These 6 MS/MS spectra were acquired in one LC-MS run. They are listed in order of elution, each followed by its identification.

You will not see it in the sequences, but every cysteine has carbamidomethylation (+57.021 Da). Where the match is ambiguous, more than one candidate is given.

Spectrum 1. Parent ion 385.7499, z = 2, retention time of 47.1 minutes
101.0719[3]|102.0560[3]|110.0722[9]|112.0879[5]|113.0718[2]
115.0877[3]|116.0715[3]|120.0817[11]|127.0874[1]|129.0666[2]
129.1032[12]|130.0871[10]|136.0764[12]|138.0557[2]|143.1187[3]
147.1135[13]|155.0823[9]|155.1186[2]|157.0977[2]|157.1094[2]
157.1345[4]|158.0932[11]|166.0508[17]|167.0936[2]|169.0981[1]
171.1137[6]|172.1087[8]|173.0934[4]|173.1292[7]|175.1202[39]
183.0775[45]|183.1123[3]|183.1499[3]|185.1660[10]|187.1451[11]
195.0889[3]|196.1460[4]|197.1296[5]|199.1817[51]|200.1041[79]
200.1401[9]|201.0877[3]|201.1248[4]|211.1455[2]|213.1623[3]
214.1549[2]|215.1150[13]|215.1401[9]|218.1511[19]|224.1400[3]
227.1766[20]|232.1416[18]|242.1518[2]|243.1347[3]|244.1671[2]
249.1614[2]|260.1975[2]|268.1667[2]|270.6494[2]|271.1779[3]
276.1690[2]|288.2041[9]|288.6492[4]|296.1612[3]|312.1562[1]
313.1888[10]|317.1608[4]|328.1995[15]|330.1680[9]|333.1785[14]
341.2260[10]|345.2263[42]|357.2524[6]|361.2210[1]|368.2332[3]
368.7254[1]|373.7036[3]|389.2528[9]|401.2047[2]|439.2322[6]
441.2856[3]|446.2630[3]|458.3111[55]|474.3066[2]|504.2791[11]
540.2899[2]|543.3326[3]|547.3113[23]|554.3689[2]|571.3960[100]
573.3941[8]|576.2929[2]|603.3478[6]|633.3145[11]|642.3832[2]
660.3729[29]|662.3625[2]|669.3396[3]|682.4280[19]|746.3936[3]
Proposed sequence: AQLIIGR (99%)
Fragment annotation: 175.1202 y1; 232.1416 y2; 345.2263 y3; 458.3111 y4; 571.3960 y5; 200.1041 b2; 313.1888 b3; 157.1094 y1-18; 158.0932 y1-17; 215.1150 y2-17; 328.1995 y3-17; 441.2856 y4-17; 554.3689 y5-17; 682.4280 y6-17; 183.0775 b2-17; 296.1612 b3-17; 172.1087 a2; 143.1187 int. IG-28; 171.1137 int. IG; 199.1817 int. LI-28; 214.1549 int. QL-28; 227.1766 int. LI; 242.1518 int. QL; 101.0719 imm. Q; 112.0879 imm. R-17

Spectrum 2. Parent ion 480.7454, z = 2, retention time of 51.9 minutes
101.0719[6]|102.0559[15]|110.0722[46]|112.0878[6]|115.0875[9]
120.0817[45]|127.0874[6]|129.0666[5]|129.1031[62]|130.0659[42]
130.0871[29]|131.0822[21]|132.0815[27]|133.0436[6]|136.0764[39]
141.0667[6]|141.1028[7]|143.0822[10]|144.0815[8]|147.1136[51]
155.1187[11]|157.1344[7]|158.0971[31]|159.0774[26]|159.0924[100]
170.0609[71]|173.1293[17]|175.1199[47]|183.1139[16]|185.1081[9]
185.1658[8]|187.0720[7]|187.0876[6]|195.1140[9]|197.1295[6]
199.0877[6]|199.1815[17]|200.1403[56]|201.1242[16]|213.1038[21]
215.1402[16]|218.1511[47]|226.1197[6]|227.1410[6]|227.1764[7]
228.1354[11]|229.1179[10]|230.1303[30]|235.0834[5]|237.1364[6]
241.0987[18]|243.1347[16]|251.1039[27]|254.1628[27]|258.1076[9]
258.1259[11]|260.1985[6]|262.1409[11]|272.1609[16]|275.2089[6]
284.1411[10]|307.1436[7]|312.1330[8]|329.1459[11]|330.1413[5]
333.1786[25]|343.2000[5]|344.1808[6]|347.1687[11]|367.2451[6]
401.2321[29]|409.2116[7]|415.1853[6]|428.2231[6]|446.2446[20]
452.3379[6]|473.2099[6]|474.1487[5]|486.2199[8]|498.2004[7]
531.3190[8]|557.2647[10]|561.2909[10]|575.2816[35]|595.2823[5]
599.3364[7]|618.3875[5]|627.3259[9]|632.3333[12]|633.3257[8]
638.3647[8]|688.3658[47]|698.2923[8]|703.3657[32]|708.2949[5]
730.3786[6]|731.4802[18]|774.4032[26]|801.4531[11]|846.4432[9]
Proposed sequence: WAAADIDAK (99%)
Fragment annotation: 147.1136 y1; 218.1511 y2; 333.1786 y3; 561.2909 y5; 632.3333 y6; 703.3657 y7; 774.4032 y8; 258.1259 b2; 129.1031 y1-18; 130.0871 y1-17; 200.1403 y2-18; 201.1242 y2-17; 230.1303 a2; 258.1076 int. AAD; 329.1459 int. AAAD; 415.1853 int. ADID; 159.0924 imm. W

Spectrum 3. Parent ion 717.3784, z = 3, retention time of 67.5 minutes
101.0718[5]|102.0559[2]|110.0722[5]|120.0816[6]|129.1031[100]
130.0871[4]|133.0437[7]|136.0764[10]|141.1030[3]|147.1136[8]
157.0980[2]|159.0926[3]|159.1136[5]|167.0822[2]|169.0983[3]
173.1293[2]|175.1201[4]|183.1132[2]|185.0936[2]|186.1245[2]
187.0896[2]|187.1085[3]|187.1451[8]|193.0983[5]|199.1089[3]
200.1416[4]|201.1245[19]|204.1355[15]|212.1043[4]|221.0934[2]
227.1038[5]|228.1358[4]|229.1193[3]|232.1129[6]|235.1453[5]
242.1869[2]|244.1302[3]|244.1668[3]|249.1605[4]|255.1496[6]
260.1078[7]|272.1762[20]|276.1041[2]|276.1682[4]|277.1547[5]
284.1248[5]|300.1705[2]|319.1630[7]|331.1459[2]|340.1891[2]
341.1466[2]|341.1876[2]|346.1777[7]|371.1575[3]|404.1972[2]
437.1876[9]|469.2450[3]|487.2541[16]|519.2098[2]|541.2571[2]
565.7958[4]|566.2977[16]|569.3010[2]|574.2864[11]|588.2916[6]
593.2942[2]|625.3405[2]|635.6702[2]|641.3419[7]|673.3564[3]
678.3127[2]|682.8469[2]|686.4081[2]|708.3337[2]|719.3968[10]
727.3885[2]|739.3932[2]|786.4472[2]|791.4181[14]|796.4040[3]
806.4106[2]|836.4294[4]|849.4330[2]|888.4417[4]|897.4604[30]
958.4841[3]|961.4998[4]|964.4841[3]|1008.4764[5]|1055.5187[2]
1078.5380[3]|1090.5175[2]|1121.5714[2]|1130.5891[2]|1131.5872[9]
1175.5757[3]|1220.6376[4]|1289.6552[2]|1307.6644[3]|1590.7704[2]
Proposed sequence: DIKPDARPIADGDLVSPADGK (99%)
Fragment annotation: 147.1136 y1; 204.1355 y2; 319.1630 y3; 487.2541 y5; 244.1302 y5^2; 574.2864 y6; 673.3564 y7; 786.4472 y8; 958.4841 y10; 791.4181 y16^2; 897.4604 y18^2; 961.4998 y19^2; 641.3419 y19^3; 229.1193 b2; 569.3010 b5; 625.3405 b12^2; 682.8469 b13^2; 739.3932 b14^2; 129.1031 y1-18; 130.0871 y1-17; 186.1245 y2-18; 187.1085 y2-17; 187.0896 y4-17^2; 469.2450 y5-18; 340.1891 b3-17; 201.1245 a2; 284.1248 int. PDA; 341.1466 int. PADG; 371.1575 int. SPAD

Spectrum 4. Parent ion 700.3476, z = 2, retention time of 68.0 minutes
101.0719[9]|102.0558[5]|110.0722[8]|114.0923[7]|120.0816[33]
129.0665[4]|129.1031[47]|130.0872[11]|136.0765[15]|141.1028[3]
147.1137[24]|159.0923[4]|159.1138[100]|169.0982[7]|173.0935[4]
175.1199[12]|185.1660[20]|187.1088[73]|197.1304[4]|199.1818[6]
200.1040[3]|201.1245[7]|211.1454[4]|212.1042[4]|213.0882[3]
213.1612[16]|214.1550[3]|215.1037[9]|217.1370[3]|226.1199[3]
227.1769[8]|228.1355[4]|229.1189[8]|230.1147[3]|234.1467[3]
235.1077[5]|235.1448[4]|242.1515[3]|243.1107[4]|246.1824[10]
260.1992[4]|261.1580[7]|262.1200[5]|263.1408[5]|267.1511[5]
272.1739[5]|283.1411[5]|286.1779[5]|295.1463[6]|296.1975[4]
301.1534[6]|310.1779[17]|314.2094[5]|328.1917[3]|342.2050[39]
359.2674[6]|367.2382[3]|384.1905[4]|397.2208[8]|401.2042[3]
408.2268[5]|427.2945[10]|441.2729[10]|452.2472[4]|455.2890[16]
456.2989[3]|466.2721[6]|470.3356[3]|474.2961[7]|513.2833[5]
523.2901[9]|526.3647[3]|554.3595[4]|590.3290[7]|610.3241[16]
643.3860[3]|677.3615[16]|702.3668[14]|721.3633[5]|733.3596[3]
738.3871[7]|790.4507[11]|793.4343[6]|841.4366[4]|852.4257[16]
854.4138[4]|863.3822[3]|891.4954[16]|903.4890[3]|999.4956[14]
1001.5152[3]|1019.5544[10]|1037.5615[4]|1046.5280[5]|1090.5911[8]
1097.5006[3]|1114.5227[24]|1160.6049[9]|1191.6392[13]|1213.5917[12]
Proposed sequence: SVVDFNQSGGVYK (99%)
Fragment annotation: 147.1137 y1; 310.1779 y2; 466.2721 y4; 523.2901 y5; 610.3241 y6; 738.3871 y7; 852.4257 y8; 999.4956 y9; 1114.5227 y10; 1213.5917 y11; 187.1088 b2; 286.1779 b3; 401.2042 b4; 129.1031 y1-18; 130.0872 y1-17; 1097.5006 y10-17; 169.0982 b2-18; 159.1138 a2; 215.1037 int. VD; 235.1448 int. VY-28; 243.1107 int. NQ; 262.1200 int. FN; 263.1408 int. VY; 301.1534 int. SGGV; 101.0719 imm. Q; 120.0816 imm. F; 136.0765 imm. Y

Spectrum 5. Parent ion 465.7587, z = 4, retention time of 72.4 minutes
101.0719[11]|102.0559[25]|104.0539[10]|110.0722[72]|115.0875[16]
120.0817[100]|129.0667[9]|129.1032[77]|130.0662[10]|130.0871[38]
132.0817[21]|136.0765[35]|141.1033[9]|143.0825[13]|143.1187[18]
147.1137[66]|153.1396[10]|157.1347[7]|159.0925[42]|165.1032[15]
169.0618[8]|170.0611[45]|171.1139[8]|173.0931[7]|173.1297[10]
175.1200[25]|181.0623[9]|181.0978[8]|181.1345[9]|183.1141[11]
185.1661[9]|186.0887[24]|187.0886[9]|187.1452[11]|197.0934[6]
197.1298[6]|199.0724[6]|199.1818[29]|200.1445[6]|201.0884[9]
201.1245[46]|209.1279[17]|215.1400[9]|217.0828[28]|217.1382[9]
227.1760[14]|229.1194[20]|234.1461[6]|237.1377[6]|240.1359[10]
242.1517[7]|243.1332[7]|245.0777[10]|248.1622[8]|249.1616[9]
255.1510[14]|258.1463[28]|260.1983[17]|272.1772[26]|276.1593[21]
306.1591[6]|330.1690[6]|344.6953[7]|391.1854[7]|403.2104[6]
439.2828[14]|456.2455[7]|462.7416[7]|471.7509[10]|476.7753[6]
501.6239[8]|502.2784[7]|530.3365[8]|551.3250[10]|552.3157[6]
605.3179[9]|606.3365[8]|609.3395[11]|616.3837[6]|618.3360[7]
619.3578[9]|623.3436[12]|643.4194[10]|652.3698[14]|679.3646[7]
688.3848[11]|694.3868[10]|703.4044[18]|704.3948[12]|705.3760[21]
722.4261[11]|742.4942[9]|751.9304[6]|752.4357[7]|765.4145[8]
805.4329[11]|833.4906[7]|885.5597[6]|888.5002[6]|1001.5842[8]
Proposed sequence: LDEPPAHVLTVHYQLK (99%)
Fragment annotation: 147.1137 y1; 260.1983 y2; 551.3250 y4; 688.3848 y5; 344.6953 y5^2; 888.5002 y7; 1001.5842 y8; 619.3578 y10^2; 703.4044 y12^2; 751.9304 y13^2; 501.6239 y13^3; 229.1194 b2; 129.1032 y1-18; 130.0871 y1-17; 201.1245 a2; 330.1690 a3; 306.1591 int. PAH; 403.2104 int. PPAH; 502.2784 int. PPAHV; 101.0719 imm. Q; 102.0559 imm. E; 110.0722 imm. H; 136.0765 imm. Y; 752.4357 y13^2 M+1

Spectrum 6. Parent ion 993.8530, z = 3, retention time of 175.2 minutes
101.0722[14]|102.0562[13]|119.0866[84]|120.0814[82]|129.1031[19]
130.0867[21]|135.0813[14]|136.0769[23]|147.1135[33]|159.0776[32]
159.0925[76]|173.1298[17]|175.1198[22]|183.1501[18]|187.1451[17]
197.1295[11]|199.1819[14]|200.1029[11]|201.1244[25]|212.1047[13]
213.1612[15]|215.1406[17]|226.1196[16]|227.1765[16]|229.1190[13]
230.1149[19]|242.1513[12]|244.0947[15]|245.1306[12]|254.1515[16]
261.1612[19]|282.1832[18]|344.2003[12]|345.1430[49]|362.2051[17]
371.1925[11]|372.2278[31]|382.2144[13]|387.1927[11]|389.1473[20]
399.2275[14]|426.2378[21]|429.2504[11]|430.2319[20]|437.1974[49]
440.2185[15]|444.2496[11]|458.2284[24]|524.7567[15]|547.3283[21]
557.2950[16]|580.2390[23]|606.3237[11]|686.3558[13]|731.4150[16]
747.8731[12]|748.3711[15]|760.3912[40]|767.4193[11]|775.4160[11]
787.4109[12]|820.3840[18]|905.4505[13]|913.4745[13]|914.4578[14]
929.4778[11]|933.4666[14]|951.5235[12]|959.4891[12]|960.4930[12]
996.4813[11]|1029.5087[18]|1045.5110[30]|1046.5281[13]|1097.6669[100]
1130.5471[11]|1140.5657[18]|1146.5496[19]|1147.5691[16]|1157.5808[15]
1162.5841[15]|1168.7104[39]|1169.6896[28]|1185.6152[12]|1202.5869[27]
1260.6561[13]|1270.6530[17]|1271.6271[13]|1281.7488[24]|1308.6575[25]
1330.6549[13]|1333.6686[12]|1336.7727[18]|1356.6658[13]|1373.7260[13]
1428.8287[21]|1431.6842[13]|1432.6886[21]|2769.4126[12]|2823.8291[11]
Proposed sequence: APGGEEPLPEALFWLLLTGEVPTDAQTK (90%)
Fragment annotation: 147.1135 y1; 760.3912 y7; 430.2319 y8^2; 1045.5110 y10; 1146.5496 y11; 226.1196 b3; 1308.6575 b13; 129.1031 y1-18; 130.0867 y1-17; 429.2504 y4-18; 101.0722 imm. Q; 102.0562 imm. E; 120.0814 imm. F; 159.0925 imm. W
Probable second peptide in the scan: SAADIVFLAPGLSAIIDALK/2 at m/z 993.08, with 159.0776 b2; 230.1149 b3; 345.1430 b4; 458.2284 b5; 557.2950 b6; 1097.6669 y11

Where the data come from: Organism(s): Candida albicans. Recorded for this sample: material: isolated mitochondria; extract: FASP trypsin digest. Digestion protease: trypsin. How were the spectra acquired? On LTQ Orbitrap Elite, using HCD.